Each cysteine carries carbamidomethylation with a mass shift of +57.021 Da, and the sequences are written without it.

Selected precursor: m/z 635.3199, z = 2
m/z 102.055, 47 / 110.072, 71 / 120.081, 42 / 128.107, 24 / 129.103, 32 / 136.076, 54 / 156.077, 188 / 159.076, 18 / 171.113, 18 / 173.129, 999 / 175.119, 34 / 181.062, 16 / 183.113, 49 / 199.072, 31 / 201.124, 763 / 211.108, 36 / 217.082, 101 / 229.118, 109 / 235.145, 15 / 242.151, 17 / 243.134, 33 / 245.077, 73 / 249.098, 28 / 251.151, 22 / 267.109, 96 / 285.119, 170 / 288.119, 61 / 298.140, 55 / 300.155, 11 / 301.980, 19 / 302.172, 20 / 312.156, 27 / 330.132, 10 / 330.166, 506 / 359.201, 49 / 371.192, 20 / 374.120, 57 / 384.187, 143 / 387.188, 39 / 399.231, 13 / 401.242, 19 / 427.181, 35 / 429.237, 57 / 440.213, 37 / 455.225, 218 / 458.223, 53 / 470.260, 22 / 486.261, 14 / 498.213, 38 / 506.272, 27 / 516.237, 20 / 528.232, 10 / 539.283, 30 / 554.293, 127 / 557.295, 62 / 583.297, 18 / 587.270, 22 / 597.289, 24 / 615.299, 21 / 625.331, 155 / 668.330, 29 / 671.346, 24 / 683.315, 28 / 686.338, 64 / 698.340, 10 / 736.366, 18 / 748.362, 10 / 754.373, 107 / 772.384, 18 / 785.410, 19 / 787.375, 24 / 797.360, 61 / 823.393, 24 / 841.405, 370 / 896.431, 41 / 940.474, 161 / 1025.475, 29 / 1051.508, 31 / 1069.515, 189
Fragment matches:
156.077 y1+ +H
285.119 y2+ +E
384.187 y3+ +V
455.225 y4+ +A
554.293 y5+ +V
625.331 y6+ +A
754.373 y7+ +E
841.405 y8+ +S
940.474 y9+ +V
1069.515 y10+ +E
201.124 b2+ +SI
330.166 b3+ +E
429.237 b4+ +V
267.109 y2-H2O+
736.366 y7-H2O+
823.393 y8-H2O+
1051.508 y10-H2O+
183.113 b2-H2O+
312.156 b3-H2O+
698.340 b7-H2O+
173.129 a2+
302.172 a3+
401.242 a4+
171.113 AV internal
199.072 SE-H2O internal
211.108 EV-H2O internal
217.082 SE internal
229.118 EV internal
242.151 AVA internal
243.134 IE internal
288.119 SEA internal
300.155 EAV internal
371.192 EAVA internal
387.188 VSEA internal
102.055 Imm-E
110.072 Imm-H
Match: SIEVSEAVAVEH
Reliability: 0.99
Mods: none
Chemical formula: C54H88N14O21
Calculated monoisotopic mass: 1268.6248 Da
Error: +0.3 ppm
Matched intensity: 79%
Cleavages seen: 10 of 11
Observed mass: 1268.625 Da
Order taken from the database: S1-I2

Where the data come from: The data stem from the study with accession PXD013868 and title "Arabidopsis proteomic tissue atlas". In terms of species, the sample is from Arabidopsis thaliana. The sample: strain: Columbia-0; genotype: wild type. The enzyme used for digestion was trypsin. Instrument: Q Exactive HF (fragmentation by HCD).